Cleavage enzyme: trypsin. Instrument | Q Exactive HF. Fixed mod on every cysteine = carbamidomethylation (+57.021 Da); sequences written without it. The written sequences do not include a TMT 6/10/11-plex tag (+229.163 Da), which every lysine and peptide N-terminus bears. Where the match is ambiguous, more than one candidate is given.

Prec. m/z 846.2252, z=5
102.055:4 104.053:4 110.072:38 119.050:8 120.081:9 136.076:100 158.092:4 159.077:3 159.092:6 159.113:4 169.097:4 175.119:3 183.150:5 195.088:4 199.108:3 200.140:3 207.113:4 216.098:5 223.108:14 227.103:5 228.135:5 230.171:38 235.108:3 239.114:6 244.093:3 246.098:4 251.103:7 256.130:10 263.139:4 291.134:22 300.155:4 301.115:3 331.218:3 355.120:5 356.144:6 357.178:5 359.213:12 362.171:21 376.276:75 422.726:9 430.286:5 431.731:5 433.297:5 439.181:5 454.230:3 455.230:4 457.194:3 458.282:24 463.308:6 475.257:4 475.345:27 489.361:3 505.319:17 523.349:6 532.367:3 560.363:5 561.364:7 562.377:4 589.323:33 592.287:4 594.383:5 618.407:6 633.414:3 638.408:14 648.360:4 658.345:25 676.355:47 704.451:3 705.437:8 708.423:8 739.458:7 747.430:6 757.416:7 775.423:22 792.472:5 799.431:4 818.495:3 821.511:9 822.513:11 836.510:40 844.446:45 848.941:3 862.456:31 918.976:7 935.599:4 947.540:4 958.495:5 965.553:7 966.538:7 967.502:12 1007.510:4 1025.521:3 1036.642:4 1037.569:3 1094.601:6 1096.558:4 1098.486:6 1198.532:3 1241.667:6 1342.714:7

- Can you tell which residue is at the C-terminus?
  That is lysine (K).

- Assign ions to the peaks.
  102.055: E immonium, 104.053: M immonium, 110.072: H immonium, 120.081: F immonium, 136.076: Y immonium, 159.077: internal AS, 159.092: W immonium, 195.088: internal HG, 199.108: internal PT, 200.140: internal NL-CO, 207.113: internal YA-CO, 216.098: internal TN, 223.108: internal SY-CO, 227.103: internal EP, 228.135: internal NL, 230.171: whole tag, 235.108: internal YA, 239.114: internal HT, 251.103: internal SY, 263.139: internal YV, 331.218: a1, 355.120: internal HGC, 356.144: internal EEP, 357.178: internal NLE, 359.213: b1, 362.171: internal PTY, 376.276: y1, 430.286: a2, 455.230: internal PPPY, 457.194: internal EEPT, 458.282: b2, 475.345: y2, 589.323: b3, 592.287: internal PPPYH, 638.408: y3, 648.360: a4, 658.345: b4-H2O, 676.355: b4, 739.458: y4, 747.430: a5, 757.416: b5-H2O, 775.423: b5, 818.495: y5-H2O, 836.510: y5, 844.446: b6-H2O, 862.456: b6, 918.976: y13^2+, 947.540: y6-H2O, 958.495: y14-H2O^2+, 965.553: y6, 967.502: y14^2+, 1007.510: b7-H2O, 1025.521: b7, 1094.601: y7, 1096.558: b8, 1241.667: y8, 1342.714: y9

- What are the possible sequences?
  1. EVMSVSYASTNLEWLHGCPPPYHTFEEPTYVK, 0.99

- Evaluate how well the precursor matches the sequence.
  That is an error of +8.5 ppm, since the calculated m/z is 846.2180.